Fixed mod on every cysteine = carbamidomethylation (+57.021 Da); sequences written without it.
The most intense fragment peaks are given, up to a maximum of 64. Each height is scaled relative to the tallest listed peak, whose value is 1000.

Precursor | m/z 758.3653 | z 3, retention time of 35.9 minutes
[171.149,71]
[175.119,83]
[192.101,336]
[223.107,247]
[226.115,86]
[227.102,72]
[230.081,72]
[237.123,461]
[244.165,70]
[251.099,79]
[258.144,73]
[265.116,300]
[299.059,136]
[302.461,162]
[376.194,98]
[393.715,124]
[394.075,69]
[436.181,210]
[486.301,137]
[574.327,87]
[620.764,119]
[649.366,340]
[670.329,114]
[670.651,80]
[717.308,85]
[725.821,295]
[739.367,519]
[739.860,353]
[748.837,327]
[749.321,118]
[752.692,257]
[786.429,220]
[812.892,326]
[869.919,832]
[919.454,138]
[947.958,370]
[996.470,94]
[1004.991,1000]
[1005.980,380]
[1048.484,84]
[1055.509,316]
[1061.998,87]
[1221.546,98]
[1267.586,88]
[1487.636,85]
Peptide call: YTNGVNFPGRDEHHYITPR (0.99)
Mods: none | Molecular formula: C101H145N31O30 | Calculated monoisotopic mass: 2272.0774 Da | Precursor error: -1.4 ppm | Matched intensity: 62% | Cleavages seen: 12 of 18 | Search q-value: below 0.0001 | Protein match: Uncharacterized protein (A0A7M7G0T6) | Location: 309-327 | Taxon: Nasonia vitripennis | Observed mass: 2272.074 Da | Order taken from the database: P8-D11, E12-H13, I16-P18
Fragment assignments: y1 = 175.119, a2 = 237.123, b2 = 265.116, y6(2+) = 393.715, b4 = 436.181, y4 = 486.301, y5 = 649.366, y17(3+) = 670.329, y12(2+) = 739.367, prec-NH3(3+) = 752.692, y6 = 786.429, y13(2+) = 812.892, y14(2+) = 869.919, y15(2+) = 919.454, y16(2+) = 947.958, y17-NH3(2+) = 996.470, y17(2+) = 1004.991, y18(2+) = 1055.509, b11 = 1221.546, b13 = 1487.636

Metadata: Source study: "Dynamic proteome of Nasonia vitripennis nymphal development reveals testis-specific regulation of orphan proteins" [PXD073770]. Taxonomy: Nasonia vitripennis. Proteins were cut into peptides with trypsin. Spectrometer: Q Exactive HF.